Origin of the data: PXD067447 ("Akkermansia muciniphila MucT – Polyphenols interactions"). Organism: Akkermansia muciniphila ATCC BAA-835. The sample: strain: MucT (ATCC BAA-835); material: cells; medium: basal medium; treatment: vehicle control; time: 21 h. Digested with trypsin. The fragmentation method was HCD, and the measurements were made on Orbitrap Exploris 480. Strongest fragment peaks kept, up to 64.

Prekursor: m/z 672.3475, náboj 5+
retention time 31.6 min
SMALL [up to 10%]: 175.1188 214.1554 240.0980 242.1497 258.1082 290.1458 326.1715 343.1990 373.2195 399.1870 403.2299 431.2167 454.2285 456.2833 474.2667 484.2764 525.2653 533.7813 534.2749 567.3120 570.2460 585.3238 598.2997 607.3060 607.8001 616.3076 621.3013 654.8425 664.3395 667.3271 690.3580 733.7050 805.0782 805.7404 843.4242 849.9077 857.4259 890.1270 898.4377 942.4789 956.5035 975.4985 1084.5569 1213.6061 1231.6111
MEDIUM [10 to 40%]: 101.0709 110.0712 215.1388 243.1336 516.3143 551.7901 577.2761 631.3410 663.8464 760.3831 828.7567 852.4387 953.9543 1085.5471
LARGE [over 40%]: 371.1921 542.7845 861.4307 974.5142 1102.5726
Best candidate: RPGSEAVHGIKTVSDVEELGHVDAALLCTPTR (fairly confident)
Formula: C143H237N43O48S
Precursor error: -4.0 ppm
Explained intensity: 15%
Protein: Meso-diaminopimelate D-dehydrogenase (Amuc_0581, B2UPE1)
Location: 34-65
Species: Akkermansia muciniphila
Residues whose order the peaks leave open: R1-A6, V7-H21, V22-D23, P30-T31
Peak annotations: immonium H 110.07, y1 175.12, y3 373.22, y4 474.27, y5 577.28, b6 598.30, y6 690.36, b21(3+) 733.71, b23(3+) 805.08, b24(3+) 828.76, b25(3+) 852.44, b26(3+) 890.13
Probable co-eluting peptide: LEQLTEDLLDR (2+, m/z 672.86): b2 243.13, y2 290.15, b3 371.19, y3 403.23, b4 484.28, y4 516.31, b5 585.32, y5 631.34, y6 760.38, y7 861.43, b8 942.48, y8 974.51, y9 1102.57, y10 1231.61